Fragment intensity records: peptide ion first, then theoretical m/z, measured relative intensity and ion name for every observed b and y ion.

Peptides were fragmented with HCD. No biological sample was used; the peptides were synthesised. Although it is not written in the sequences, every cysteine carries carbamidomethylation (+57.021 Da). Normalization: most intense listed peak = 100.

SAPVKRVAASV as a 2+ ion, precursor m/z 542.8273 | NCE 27
118.086 3 y1
159.076 6 b2
205.118 4 y2
256.129 2 b3
276.155 1 y3
355.198 1 b4
405.253 9 b8++
415.266 1 y8++
440.772 3 b9++
463.793 100 y9++
499.311 5 y10++
602.362 2 y6
639.394 1 b6
730.457 7 y7
809.499 3 b8
829.525 5 y8
880.536 2 b9
926.578 11 y9

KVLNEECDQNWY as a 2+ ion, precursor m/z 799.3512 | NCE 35
182.081 52 y1
228.171 31 b2
341.255 85 b3
368.160 58 y2
437.210 5 b7++
455.298 28 b4
494.724 7 b8++
584.340 56 b5
615.775 8 b10++
708.814 20 b11++
713.383 69 b6
873.413 46 b7
988.440 98 b8
1116.499 53 b9
1230.542 100 b10

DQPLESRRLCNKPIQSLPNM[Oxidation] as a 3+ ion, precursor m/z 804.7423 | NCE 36
166.053 19 y1
244.093 17 b2
280.096 36 y2
341.146 2 b3
377.149 100 y3
490.233 3 y4
491.757 1 b8++
685.336 3 b11++
749.383 6 b12++
854.452 4 b14++
918.481 6 b15++
961.997 14 b16++
1018.539 17 b17++
1043.555 1 y9
1067.065 2 b18++
1124.087 2 b19++
1369.664 1 b11

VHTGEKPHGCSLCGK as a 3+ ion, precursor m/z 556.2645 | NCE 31
147.113 6 y1
204.134 8 y2
237.135 54 b2
338.182 7 b3
364.165 6 y3
508.226 7 y9++
524.246 6 b5
572.273 4 y10++
665.306 18 y12++
715.829 100 y13++
781.333 14 y7
1015.445 14 y9

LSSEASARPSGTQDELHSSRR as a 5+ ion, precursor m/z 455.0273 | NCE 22
175.119 1 y1
201.123 19 b2
321.675 2 y5++
333.837 3 y8+++
376.523 5 y9+++
378.217 9 y6++
410.206 1 y10+++
417.198 3 b4
429.213 4 y11+++
442.738 14 y7++
488.235 3 b5
490.575 2 y13+++
500.252 44 y8++
522.259 5 b11++
542.608 2 y14+++
564.281 13 y9++
566.287 14 y15+++
572.783 4 b12++
589.615 6 b17+++
595.298 38 y16+++
618.977 100 y17+++
661.991 36 y18+++
691.002 8 y19+++
735.358 2 y13++